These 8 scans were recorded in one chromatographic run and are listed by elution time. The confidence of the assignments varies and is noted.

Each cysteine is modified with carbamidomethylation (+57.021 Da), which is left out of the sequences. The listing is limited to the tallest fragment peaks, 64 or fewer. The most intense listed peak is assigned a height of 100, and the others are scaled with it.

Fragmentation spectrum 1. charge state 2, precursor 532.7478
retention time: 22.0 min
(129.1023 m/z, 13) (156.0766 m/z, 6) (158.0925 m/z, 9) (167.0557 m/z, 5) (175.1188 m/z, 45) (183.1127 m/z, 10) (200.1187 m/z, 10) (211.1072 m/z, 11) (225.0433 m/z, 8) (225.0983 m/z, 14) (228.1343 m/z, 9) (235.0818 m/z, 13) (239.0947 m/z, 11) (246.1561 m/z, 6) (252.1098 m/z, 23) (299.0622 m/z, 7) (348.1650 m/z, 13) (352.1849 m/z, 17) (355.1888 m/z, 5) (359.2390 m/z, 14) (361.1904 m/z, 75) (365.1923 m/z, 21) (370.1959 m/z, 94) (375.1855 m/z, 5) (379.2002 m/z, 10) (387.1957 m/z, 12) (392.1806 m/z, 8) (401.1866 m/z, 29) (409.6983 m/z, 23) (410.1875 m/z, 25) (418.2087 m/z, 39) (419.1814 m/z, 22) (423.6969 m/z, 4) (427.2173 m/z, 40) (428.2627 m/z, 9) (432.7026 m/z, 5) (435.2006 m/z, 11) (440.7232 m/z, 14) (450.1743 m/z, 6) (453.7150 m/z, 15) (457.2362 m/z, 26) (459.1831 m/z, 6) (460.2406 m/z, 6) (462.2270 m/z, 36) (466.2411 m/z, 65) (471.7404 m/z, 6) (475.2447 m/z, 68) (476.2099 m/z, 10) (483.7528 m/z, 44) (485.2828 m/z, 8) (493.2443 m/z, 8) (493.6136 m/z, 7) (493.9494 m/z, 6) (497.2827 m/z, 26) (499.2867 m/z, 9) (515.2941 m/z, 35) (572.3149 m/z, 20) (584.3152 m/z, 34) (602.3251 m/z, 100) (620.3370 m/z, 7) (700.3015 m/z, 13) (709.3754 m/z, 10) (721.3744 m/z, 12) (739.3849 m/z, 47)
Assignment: INHSSS[+79.9663]LAR
Match probability: 85%
Competing matches: INHSS[+79.9663]SLAR, probability 10%
Positional isomers that this scan does not fully resolve.
Intensity explained: 41%; Bonds covered: 6 of 8; Taxon: Homo sapiens
Fragment matches (top candidate):
158.0925 → y1-17
175.1188 → y1
211.1072 → b2-17
225.0983 → internal HS
228.1343 → b2
246.1561 → y2
252.1098 → internal NH
348.1650 → b3-17
359.2390 → y3
365.1923 → b3
370.1959 → y7-98(2+)
419.1814 → y7(2+)
427.2173 → y8-98(2+)
428.2627 → y4-98
435.2006 → b4-17
476.2099 → y8(2+)
515.2941 → y5-98
602.3251 → y6-98
700.3015 → y6
739.3849 → y7-98

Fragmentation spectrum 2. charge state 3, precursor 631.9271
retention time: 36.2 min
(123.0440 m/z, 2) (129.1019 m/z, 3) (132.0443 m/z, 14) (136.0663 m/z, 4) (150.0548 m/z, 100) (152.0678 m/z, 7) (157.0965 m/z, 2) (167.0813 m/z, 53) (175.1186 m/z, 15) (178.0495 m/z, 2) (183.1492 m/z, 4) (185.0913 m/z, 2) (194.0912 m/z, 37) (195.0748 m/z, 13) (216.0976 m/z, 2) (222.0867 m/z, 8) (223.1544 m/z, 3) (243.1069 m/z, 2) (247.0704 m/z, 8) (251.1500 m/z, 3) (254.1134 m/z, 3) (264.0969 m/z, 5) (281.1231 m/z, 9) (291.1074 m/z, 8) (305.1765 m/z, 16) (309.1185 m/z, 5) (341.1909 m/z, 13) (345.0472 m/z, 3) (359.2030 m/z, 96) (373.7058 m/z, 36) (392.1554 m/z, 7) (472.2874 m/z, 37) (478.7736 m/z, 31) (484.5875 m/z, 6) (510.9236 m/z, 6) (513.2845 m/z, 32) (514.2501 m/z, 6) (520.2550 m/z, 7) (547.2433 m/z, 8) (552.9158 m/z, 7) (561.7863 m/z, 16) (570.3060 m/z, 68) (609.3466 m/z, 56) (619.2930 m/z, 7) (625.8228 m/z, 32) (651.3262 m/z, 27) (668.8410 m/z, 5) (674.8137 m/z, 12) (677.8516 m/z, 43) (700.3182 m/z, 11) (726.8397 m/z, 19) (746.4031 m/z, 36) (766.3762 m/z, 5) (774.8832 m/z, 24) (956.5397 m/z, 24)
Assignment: unassigned

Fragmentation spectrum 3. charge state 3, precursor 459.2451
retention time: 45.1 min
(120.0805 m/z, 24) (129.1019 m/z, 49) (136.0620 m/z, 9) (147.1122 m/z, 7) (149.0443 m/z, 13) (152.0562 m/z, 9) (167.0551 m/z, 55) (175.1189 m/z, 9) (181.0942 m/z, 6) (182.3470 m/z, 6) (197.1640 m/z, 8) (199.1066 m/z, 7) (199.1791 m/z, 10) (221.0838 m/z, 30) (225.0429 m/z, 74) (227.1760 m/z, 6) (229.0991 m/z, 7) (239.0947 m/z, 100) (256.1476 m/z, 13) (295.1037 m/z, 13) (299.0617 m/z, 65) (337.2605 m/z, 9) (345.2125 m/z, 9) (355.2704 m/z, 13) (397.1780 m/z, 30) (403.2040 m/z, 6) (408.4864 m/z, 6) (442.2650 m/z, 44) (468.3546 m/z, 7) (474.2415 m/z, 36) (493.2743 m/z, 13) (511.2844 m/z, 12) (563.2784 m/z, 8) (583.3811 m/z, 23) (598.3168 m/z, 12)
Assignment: KLLLDPSS[+79.9663]PPTK
Match probability: 95%
Intensity explained: 30%; Bonds covered: 6 of 11; Taxon: Homo sapiens
Fragment matches:
129.1019 → y1-18
147.1122 → y1
256.1476 → y5-98(2+)
337.2605 → b3-18
345.2125 → y3
355.2704 → b3
397.1780 → y7(2+)
442.2650 → y4
468.3546 → b4
511.2844 → y5-98
583.3811 → b5
598.3168 → y6-98

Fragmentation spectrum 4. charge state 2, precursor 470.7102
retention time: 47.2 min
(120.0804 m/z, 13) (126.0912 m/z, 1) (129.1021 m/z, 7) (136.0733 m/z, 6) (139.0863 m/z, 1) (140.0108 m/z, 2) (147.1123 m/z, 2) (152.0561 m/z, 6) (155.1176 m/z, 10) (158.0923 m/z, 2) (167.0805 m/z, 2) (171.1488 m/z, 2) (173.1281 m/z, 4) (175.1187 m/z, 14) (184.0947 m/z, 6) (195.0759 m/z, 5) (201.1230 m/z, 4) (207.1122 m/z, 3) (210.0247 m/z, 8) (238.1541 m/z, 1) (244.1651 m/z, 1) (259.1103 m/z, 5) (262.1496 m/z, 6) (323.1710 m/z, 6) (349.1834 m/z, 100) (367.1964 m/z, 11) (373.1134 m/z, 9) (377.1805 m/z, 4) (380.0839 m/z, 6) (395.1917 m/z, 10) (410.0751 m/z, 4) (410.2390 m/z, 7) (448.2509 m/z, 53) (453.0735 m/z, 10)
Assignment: [-17.0265]-QT[+79.9663]SLVSSR
Match probability: 75%
Competing matches: [-17.0265]-QTS[+79.9663]LVSSR, probability 25%
Positional isomers that this scan does not fully resolve.
Taxon: Homo sapiens
Fragment matches (top candidate):
158.0923 → y1-17
173.1281 → internal SL-28
175.1187 → y1
195.0759 → b2-98
201.1230 → internal SL
262.1496 → y2
349.1834 → y3
380.0839 → b3
395.1917 → b4-98
448.2509 → y4

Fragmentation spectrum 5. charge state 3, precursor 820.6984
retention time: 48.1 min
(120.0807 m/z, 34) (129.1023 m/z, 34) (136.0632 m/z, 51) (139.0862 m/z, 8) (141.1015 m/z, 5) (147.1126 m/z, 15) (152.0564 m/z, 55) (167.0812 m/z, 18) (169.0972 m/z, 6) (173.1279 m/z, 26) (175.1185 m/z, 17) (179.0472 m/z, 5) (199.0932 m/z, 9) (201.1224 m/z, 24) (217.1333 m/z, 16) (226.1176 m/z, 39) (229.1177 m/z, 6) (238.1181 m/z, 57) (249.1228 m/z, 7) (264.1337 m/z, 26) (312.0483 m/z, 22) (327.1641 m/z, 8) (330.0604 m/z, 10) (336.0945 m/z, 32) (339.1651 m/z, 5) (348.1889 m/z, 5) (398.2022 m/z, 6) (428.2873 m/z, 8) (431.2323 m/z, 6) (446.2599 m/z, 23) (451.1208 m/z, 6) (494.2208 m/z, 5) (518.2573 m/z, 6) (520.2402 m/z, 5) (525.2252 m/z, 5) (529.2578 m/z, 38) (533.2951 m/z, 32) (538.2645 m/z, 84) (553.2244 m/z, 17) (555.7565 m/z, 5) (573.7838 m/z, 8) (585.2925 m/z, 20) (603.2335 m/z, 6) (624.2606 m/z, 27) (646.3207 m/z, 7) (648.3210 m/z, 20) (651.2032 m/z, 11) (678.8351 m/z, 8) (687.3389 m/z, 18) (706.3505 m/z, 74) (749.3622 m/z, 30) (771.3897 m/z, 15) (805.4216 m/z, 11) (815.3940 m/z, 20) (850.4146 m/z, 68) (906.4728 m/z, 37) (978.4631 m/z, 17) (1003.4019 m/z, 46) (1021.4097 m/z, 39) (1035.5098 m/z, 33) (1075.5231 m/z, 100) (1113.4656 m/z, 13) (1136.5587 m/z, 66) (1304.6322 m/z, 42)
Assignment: SLFTS[+79.9663]QPSGEAEAPQTTDSPTTK
Match probability: 40%
Competing matches: SLFTSQPS[+79.9663]GEAEAPQTTDSPTTK, probability 40%; SLFT[+79.9663]SQPSGEAEAPQTTDSPTTK, probability 15%
Positional isomers that this scan does not fully resolve.
Taxon: Homo sapiens
Fragment matches (top candidate):
120.0807 → imm F
129.1023 → y1-18
147.1126 → y1
173.1279 → a2
201.1224 → b2
327.1641 → internal PQT
348.1889 → b3
398.2022 → internal APQT
431.2323 → b4-18
446.2599 → y4
518.2573 → b5-98
529.2578 → y10-18(2+)
533.2951 → y5
538.2645 → y10(2+)
573.7838 → y11(2+)
646.3207 → b6-98
648.3210 → y6
749.3622 → y7
850.4146 → y8
978.4631 → y9
1075.5231 → y10

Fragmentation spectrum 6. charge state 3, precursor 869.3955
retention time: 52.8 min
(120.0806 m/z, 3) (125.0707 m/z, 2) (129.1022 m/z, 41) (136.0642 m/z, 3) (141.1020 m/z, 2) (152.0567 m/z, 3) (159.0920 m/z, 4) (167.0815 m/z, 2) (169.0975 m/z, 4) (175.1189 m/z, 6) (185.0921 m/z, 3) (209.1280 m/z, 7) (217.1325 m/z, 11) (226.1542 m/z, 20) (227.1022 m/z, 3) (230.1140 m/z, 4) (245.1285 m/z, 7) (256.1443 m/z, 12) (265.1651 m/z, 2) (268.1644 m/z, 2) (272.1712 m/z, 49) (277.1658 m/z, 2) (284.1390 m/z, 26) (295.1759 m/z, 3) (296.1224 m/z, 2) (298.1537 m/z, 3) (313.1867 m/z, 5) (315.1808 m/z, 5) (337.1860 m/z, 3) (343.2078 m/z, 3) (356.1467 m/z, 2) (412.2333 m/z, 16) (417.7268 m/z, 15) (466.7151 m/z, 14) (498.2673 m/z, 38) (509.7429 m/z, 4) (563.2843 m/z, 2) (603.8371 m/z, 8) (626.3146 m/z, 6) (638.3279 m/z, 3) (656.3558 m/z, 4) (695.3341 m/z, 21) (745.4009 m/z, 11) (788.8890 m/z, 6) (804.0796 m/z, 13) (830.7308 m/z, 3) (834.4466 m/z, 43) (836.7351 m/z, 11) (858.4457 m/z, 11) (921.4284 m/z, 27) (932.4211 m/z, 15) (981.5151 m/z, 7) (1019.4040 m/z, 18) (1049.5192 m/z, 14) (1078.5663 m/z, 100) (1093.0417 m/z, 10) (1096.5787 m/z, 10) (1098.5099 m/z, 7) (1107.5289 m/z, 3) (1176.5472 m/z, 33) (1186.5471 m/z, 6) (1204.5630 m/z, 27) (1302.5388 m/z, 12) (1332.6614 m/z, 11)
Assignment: KPSPSES[+79.9663]PEPWKPFPAVS[+79.9663]PEPR
Match probability: 98%
Intensity explained: 83%; Bonds covered: 10 of 21; Taxon: Homo sapiens
Fragment matches:
120.0806 → imm F
141.1020 → internal PA-28
159.0920 → imm W
167.0815 → internal PS-18
169.0975 → internal PA
175.1189 → y1
185.0921 → internal PS
209.1280 → b2-17
217.1325 → internal PF-28
226.1542 → b2
227.1022 → internal PE
245.1285 → internal PF
256.1443 → internal PW-28
268.1644 → internal PAV
272.1712 → y2
284.1390 → internal PW
295.1759 → b3-18
313.1867 → b3
315.1808 → internal WK
412.2333 → internal PWK
417.7268 → y8-98(2+)
466.7151 → y8(2+)
498.2673 → y4
509.7429 → b10-98(2+)
603.8371 → y11-98(2+)
626.3146 → b6
638.3279 → internal PEPWK
656.3558 → internal PWKPF
695.3341 → b7-98
745.4009 → y13-98(2+)
788.8890 → b14-98(2+)
834.4466 → y8-98
836.7351 → p-98(3+)
858.4457 → y15-98(2+)
921.4284 → b9-98
932.4211 → y8
981.5151 → y9-98
1019.4040 → b9
1078.5663 → y10-98
1098.5099 → y19-98(2+)
1176.5472 → y10
1204.5630 → b11-98
1302.5388 → b11
1332.6614 → b12-98

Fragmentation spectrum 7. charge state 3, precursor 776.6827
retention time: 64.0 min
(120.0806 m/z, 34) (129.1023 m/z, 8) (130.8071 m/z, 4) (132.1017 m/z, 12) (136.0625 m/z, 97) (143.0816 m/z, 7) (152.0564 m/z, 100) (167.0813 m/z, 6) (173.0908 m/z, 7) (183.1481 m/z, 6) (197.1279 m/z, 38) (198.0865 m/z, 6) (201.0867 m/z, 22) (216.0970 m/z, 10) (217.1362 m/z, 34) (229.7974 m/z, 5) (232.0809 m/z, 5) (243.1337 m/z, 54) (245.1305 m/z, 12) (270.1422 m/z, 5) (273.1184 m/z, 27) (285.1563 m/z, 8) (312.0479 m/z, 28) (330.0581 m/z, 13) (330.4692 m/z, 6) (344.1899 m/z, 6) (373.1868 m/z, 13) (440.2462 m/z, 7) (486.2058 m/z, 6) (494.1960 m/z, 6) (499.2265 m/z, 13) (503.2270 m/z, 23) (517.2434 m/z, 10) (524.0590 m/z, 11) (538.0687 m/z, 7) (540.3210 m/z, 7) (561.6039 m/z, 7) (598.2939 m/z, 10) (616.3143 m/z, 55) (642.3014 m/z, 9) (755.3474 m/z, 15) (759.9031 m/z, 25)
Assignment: none found

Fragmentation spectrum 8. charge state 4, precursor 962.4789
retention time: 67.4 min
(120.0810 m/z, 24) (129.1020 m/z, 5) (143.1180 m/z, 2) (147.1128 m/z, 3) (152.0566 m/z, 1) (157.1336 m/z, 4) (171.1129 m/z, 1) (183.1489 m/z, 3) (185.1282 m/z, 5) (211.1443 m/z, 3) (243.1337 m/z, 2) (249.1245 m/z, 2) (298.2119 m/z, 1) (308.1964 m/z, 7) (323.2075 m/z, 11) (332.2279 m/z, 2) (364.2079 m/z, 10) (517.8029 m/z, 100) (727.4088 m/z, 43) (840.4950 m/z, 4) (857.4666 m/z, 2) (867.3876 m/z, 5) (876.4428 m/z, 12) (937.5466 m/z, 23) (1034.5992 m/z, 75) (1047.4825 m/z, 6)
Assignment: FTSSQTQSPTPPKPPS[+79.9663]PSFELGLSSFPPLPGAAGNLK
Match probability: 20%
Competing matches: FTSSQTQSPT[+79.9663]PPKPPSPSFELGLSSFPPLPGAAGNLK, probability 15%; FTSSQTQS[+79.9663]PTPPKPPSPSFELGLSSFPPLPGAAGNLK, probability 5%; FTSSQTQSPTPPKPPSPSFELGLS[+79.9663]SFPPLPGAAGNLK, probability 5%
Positional isomers that this scan does not fully resolve.
Fragment matches (top candidate):
120.0810 → imm F
129.1020 → y1-18
143.1180 → internal LG-28
147.1128 → y1
171.1129 → internal LG
183.1489 → internal PL-28
211.1443 → internal PL
243.1337 → internal EL
249.1245 → b2
308.1964 → internal PPL
323.2075 → internal PPK
364.2079 → y8(2+)
517.8029 → y11(2+)
727.4088 → y8
840.4950 → y9
867.3876 → b8
937.5466 → y10
1034.5992 → y11
1047.4825 → b10-18

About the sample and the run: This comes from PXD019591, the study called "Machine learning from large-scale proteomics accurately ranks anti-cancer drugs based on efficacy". In terms of species, the sample is from Homo sapiens. Sample conditions: material: cancer cell line. The protease here was trypsin. MS instrument: Q Exactive Plus.